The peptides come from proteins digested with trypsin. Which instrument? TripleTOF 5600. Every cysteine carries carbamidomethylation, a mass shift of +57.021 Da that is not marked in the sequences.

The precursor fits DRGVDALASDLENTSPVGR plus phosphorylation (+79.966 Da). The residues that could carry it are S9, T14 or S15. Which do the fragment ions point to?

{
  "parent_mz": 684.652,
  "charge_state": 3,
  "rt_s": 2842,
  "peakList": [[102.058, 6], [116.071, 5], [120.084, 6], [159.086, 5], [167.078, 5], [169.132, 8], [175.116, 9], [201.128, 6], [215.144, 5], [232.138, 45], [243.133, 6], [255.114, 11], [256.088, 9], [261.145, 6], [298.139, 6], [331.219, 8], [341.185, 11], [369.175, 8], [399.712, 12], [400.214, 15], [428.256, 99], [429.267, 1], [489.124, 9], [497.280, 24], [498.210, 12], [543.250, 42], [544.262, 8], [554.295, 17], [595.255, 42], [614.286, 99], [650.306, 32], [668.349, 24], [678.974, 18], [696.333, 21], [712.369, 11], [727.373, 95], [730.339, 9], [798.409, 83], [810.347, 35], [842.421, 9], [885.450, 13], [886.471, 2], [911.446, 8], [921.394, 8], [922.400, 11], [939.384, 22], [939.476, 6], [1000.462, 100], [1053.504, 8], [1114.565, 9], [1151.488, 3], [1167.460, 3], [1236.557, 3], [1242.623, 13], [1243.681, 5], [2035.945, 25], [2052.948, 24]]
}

DRGVDALASDLENTS(ph)PVGR, with S15 as the site. On the basis of y5²⁺ at 298.139 and y5 at 595.255, the site that fits is S15, not T14. On the basis of y5 at 595.255, y7 at 810.347 and b10 at 1000.462, the site that fits is S15, not S9.

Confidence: confident
Peak assignments: y1 = 175.116, y2 = 232.138, internal LE = 243.133, y5²⁺ = 298.139, b8²⁺ = 399.712, y4 = 428.256, y5-H3PO4 = 497.280, b5 = 543.250, y5 = 595.255, b6 = 614.286, parent-NH3³⁺ = 678.974, y7-H3PO4 = 712.369, b7 = 727.373, b8 = 798.409, y7 = 810.347, b9 = 885.450, y8-H2O = 921.394, y8 = 939.384, b10 = 1000.462